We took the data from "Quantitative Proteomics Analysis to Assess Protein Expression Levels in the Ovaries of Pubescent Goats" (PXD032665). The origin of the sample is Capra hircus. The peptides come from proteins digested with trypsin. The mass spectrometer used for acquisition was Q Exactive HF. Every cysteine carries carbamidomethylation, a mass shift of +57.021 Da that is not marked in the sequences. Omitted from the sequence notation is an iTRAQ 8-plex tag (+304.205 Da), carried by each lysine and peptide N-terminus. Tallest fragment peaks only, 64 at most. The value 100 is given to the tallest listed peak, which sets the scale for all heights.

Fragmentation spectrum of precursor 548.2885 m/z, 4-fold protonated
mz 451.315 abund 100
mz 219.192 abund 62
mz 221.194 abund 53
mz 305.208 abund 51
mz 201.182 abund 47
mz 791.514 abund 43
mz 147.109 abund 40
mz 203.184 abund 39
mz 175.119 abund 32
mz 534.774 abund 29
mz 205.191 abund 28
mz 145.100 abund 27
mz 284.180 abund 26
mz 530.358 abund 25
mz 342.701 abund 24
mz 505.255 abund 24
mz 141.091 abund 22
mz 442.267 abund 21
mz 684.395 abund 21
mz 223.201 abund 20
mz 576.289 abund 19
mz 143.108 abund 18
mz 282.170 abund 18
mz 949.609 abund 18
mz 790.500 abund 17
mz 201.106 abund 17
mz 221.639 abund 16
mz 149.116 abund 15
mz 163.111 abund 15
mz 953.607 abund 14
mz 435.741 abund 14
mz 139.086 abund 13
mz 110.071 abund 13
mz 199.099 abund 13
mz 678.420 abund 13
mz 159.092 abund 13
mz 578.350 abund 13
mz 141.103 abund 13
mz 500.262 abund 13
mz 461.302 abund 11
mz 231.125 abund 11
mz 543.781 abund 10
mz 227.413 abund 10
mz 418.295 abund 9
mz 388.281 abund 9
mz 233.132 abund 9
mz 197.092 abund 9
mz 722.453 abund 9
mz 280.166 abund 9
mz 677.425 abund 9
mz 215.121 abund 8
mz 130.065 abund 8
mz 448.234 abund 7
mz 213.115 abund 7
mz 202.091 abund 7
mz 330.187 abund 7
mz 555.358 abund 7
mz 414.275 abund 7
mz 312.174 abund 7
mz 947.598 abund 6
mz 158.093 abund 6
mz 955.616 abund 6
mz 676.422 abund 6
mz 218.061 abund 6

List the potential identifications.
HIEWESVLTNTAGCLR 99%

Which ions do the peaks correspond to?
110.071 -> immonium H, 158.093 -> y(1)-NH3, 159.092 -> immonium W, 175.119 -> y(1), 221.639 -> b(1)++, 342.701 -> b(3)++, 414.275 -> a(1), 435.741 -> b(4)++, 442.267 -> b(1), 448.234 -> y(3), 500.262 -> b(5)++, 505.255 -> y(4), 534.774 -> b(6)-H2O++, 543.781 -> b(6)++, 555.358 -> b(2), 576.289 -> y(5), 684.395 -> b(3)

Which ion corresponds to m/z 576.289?
The peak at m/z 576.289 is the ion y(5), which here means the last 5 residues (AGCLR), charge 1+.